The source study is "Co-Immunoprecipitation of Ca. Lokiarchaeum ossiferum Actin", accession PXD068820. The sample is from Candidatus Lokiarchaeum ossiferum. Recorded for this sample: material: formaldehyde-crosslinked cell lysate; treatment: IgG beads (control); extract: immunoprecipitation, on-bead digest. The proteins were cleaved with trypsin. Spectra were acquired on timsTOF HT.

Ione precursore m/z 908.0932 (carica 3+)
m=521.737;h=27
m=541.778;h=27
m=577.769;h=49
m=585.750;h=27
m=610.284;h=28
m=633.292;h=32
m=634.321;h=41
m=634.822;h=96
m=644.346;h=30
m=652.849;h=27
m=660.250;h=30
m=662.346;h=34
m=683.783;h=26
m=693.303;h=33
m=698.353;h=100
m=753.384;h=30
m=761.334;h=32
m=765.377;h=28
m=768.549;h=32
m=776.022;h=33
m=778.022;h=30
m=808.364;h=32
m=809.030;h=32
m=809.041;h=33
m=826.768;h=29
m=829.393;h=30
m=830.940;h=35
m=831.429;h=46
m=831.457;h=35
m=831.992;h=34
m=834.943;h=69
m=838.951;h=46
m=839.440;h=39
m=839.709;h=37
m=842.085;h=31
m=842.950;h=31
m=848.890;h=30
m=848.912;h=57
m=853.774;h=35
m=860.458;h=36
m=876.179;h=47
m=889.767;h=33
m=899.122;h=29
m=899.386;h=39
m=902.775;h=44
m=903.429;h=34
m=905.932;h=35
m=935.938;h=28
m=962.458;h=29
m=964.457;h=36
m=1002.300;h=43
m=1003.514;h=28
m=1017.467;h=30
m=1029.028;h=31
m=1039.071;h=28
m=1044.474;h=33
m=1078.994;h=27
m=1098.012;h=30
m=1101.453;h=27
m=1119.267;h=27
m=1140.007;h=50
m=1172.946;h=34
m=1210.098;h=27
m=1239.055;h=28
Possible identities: no confident match
Observed mass: 2721.258 Da